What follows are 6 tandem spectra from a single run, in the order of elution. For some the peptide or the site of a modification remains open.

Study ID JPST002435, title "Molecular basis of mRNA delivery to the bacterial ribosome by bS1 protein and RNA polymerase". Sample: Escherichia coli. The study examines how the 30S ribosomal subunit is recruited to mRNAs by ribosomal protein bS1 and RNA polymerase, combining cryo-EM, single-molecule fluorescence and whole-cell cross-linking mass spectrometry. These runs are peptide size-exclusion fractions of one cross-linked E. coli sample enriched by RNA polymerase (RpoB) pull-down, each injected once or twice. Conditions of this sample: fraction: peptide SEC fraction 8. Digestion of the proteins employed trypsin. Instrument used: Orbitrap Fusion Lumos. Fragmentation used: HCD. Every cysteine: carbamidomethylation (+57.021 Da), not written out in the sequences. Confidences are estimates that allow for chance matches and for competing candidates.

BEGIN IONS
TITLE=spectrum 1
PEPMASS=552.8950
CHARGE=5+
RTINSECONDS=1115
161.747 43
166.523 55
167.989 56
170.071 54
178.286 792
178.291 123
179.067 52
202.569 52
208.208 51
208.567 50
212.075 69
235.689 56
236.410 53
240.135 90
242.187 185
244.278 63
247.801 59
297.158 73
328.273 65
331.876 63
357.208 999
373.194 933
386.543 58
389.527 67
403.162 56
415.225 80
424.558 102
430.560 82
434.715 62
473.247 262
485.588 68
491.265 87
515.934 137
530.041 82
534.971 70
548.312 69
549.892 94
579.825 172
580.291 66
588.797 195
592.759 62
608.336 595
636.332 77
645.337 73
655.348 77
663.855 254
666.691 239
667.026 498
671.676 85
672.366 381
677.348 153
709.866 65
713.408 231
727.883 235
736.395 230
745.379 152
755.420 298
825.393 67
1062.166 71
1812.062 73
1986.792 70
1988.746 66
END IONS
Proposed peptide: none found

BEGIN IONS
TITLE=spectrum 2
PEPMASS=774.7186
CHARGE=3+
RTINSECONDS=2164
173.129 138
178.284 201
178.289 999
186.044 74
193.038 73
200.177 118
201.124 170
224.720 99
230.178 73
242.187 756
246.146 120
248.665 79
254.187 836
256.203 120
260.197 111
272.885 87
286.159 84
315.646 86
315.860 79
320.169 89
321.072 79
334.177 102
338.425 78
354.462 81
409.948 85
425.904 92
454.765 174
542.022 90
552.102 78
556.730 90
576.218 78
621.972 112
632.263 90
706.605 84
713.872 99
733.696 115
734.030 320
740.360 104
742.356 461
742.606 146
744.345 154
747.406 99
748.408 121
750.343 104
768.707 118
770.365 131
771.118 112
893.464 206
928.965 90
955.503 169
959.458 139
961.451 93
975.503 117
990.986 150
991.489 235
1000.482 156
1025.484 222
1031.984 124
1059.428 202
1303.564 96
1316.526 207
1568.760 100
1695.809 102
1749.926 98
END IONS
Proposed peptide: unidentified

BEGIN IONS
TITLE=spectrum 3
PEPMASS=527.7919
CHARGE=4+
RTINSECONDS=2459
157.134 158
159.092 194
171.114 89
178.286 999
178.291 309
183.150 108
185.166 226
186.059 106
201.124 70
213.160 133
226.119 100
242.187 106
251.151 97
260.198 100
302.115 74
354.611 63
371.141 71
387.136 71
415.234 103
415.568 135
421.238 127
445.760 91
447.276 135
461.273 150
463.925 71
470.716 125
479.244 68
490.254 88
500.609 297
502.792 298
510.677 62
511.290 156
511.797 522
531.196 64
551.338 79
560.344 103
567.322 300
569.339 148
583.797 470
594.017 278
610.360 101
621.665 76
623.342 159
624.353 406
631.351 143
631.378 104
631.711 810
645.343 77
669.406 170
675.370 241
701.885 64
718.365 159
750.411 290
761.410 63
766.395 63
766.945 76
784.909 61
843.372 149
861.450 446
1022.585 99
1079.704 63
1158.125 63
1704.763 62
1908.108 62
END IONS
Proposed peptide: KLVMAHAGITPQWDLQTAK - 90%
PTMs: none
Intensity explained: 26%
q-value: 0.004
Order not shown by the fragments: K1-L2, V3-A7, G8-I9, P11-Q12, L15-K19
Peak labels: 159.092 imm W; 201.124 y2-NH3; 242.187 b2; 251.151 b7³⁺; 461.273 b9²⁺; 502.792 b10-H2O²⁺; 511.797 b10²⁺; 560.344 y5; 624.353 b12²⁺; 675.370 y6; 766.395 b14-NH3²⁺; 861.450 y7; 1022.585 b10

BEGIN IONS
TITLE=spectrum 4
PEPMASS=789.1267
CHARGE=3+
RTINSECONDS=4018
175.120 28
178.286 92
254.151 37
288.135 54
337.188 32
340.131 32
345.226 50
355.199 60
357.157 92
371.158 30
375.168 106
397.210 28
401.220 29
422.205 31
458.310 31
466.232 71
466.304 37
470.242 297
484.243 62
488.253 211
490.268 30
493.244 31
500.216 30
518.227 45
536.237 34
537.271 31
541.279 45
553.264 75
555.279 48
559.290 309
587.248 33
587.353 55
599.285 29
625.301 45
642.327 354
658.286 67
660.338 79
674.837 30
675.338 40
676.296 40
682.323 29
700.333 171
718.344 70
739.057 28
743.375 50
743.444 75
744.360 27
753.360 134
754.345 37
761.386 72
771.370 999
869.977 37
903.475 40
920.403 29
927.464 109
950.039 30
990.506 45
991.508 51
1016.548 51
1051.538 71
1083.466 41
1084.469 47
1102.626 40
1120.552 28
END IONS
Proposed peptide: unidentified
Some peaks fit a peptide that may have been co-isolated: KVEDEDFGYCESCGVEIGIR [z=3] - 175.120 y1; 345.226 y3; 458.310 y4; 587.353 y5; 743.444 y7; 903.475 y8; 920.403 b8; 990.506 y9; 1083.466 b9

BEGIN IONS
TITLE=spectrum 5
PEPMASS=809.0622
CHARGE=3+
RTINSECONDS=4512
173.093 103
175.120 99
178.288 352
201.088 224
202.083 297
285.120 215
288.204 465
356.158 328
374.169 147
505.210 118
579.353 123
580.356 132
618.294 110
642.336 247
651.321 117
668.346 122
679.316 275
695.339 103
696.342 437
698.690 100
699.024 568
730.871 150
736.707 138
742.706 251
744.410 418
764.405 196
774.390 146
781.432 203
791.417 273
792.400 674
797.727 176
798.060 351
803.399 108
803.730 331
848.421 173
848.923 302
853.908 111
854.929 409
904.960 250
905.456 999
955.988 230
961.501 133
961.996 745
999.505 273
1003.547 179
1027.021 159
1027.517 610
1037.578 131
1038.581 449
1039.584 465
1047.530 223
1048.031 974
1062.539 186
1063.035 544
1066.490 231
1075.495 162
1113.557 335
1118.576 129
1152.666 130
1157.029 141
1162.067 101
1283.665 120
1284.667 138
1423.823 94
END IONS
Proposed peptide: EAMPSTLSFDDFLAACQRPLR - 75%
Peak labels: 173.093 a2; 175.120 y1; 201.088 b2; 288.204 y2; 698.690 y18³⁺; 848.421 y14²⁺; 848.923 y14²⁺ isotope; 904.960 y15²⁺; 1047.530 y18²⁺

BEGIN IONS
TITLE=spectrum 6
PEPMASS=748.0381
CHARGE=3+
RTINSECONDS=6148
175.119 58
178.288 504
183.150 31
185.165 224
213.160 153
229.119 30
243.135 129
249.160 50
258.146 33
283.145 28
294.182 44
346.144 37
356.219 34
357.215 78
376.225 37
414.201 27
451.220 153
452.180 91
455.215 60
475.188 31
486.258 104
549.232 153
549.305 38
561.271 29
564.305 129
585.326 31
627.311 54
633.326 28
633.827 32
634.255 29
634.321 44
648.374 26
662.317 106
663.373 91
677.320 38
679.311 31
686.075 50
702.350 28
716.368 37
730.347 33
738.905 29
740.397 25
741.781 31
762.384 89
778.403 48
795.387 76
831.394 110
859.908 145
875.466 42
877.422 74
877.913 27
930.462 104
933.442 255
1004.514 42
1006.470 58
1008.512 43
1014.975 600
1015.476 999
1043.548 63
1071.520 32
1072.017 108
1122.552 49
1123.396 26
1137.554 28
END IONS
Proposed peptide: none found